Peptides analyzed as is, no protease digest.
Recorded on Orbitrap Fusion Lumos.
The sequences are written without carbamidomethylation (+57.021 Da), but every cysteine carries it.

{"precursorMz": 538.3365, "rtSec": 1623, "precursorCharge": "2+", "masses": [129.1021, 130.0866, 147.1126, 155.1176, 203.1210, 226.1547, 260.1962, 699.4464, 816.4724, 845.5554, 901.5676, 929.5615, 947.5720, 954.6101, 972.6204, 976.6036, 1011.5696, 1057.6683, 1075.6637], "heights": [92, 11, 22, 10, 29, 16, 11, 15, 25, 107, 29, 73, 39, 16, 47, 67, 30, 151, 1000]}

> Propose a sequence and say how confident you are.
VMSKRTILK - 99%

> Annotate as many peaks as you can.
- 129.1021: y1-H2O
- 130.0866: y1-NH3
- 147.1126: y1
- 203.1210: a2
- 260.1962: y2
- 816.4724: b7
- 845.5554: y7
- 901.5676: a8
- 929.5615: b8
- 976.6036: y8
- 1075.6637: prec

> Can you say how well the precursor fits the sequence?
Referenced to the computed m/z of 538.3364, the error is +0.1 ppm.

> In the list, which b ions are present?
b7 and b8.